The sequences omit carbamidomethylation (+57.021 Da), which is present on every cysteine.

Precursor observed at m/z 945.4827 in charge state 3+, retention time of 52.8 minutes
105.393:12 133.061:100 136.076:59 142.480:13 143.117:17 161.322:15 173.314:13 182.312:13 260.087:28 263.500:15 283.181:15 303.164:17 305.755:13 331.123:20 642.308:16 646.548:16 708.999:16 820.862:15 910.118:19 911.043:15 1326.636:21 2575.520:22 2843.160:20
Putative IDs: {"SGDAPLTVNELGTAYVSATTGAVATALGLN": "weak, 60%"}
Assignments:
ion	m/z
y1	133.061
y3	303.164
b3	260.087
b4	331.123
b7	642.308
b14	1326.636
immonium Y	136.076

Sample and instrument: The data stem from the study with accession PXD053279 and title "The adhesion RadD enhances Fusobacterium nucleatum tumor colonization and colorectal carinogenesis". organism=Homo sapiens. Sample details: strain: HCT116 (prey membrane proteins); material: streptavidin pull-down eluate; genotype: radD deletion F. nucleatum bait; treatment: bait: biotinylated F. nucleatum membrane proteins. Digestion: trypsin. MS2 spectra: HCD, acquired on Q Exactive HF.